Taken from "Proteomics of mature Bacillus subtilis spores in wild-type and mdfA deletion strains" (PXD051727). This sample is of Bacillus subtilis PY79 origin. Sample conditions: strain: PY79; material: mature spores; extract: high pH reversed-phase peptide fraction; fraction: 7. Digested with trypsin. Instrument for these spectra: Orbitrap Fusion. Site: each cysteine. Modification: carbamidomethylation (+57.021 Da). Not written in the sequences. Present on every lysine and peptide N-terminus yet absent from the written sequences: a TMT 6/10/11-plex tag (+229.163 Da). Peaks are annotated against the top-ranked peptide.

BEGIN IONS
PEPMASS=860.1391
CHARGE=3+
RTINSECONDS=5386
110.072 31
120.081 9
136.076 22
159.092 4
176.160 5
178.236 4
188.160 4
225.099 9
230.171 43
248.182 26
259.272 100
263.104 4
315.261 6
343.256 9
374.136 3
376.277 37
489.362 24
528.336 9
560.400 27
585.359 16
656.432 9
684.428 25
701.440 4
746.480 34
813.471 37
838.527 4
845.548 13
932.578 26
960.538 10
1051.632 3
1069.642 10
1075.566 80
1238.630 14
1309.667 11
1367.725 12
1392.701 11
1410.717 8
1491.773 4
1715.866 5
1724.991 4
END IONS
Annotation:
ion	m/z
y1 +K	376.277
y2 +I	489.362
y3 +A	560.400
y4 +W	746.480
y5 +V	845.548
y6 +S	932.578
y7 +H	1069.642
b1 +I	343.256
b3 +GQ	528.336
b4 +G	585.359
b5 +V	684.428
b6 +E	813.471
b7 +F	960.538
b8 +D	1075.566
b9 +Y	1238.630
b10 +A	1309.667
b11 +T	1410.717
y7-H2O	1051.632
b11-H2O	1392.701
b12-H2O	1491.773
b14-H2O	1715.866
a1	315.261
a5	656.432
int(HS)	225.099
int(FD)	263.104
immonium H	110.072
immonium F	120.081
immonium Y	136.076
immonium W	159.092
tag ion	230.171
Suggested sequence: IGQGVEFDYATVHSVWAIK
Confidence in the match: 99%
PTMs: only the fixed ones | Calculated mass: 2577.3997 Da | Error: -1.6 ppm | From protein: Carbamoyl phosphate synthase pyrimidine-specific large chain (pyrAB, P25994) | Position in protein: 564-582 | Measured neutral mass: 2577.395 Da